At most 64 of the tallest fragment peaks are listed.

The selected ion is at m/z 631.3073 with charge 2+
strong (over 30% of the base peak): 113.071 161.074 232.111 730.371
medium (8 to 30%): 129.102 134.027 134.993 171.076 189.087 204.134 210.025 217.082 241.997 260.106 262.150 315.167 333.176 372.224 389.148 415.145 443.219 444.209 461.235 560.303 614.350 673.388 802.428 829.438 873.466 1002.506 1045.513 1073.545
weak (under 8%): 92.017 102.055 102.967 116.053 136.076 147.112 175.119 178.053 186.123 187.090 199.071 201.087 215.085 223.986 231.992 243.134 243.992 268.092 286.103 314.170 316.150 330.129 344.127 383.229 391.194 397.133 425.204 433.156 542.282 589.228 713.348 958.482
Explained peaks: 102.06 [immonium E], 129.10 [y1-18], 147.11 [y1], 161.07 [a1], 186.12 [y2-18], 204.13 [y2], 232.11 [a2], 260.11 [b2], 314.17 [internal-AEL], 315.17 [y3-18], 316.15 [y3-17], 330.13 [internal-EAE], 333.18 [y3], 389.15 [b3], 443.22 [y4-18], 444.21 [y4-17], 461.24 [y4], 560.30 [y5], 589.23 [b5], 673.39 [y6], 802.43 [y7], 873.47 [y8], 1002.51 [y9], 1073.55 [y10]
Sequence: [Carbamidomethyl]-MAEAELVQEGK (0.85); else M[Carbamidomethyl]AEAELVQEGK (0.05)
The peaks do not settle the modification site.
Molecular formula: C52H88N14O20S | Error: -1.5 ppm | Matched intensity: 43% | Cleavages seen: 10 of 10 | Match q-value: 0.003 | Species: Homo sapiens | Measured neutral mass: 1260.600 Da

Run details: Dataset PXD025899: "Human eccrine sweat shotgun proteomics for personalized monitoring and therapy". The sample analysed here came from Homo sapiens. Experimental condition: material: eccrine sweat; clinical group: healthy. Protease: trypsin. Data were collected on Q Exactive Plus. Fragment m/z values are singly charged equivalents where a charge could be assigned, and as recorded otherwise.